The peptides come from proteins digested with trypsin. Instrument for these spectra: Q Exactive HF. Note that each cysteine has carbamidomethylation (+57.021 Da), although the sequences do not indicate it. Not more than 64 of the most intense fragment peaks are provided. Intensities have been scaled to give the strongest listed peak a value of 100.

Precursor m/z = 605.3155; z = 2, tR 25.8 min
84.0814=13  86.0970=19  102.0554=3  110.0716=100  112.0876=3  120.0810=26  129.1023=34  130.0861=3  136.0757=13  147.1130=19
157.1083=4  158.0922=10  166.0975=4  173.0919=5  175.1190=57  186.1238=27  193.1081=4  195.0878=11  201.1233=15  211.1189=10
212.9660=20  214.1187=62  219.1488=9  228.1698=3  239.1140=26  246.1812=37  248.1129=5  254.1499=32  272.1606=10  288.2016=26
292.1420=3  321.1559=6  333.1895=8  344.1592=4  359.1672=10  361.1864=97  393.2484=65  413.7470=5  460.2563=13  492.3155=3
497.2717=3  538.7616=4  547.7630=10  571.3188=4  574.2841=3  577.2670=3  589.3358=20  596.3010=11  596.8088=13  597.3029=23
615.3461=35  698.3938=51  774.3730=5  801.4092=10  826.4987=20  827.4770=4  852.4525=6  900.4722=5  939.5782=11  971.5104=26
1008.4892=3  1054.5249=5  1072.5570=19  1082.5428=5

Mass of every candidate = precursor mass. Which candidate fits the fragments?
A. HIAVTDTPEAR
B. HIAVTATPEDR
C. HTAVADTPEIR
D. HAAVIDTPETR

C; HTAVADTPEIR. Count the b and y ions that match: 2 for A, 2 for B, 8 for C and 2 for D.

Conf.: 99%
Fragment assignments: 86.0970: immonium L/I | 102.0554: immonium E | 110.0716: immonium H | 112.0876: immonium R-NH3 | 157.1083: y1-H2O | 158.0922: y1-NH3 | 175.1190: y1 | 211.1189: a2 | 239.1140: b2 | 254.1499: int(TAV-H2O) | 272.1606: int(TAV) | 288.2016: y2 | 292.1420: b3-H2O | 497.2717: y4-NH3 | 577.2670: b6-H2O | 596.3010: parent-H2O++ | 596.8088: parent-NH3++ | 615.3461: y5 | 801.4092: y7 | 900.4722: y8 | 971.5104: y9 | 1072.5570: y10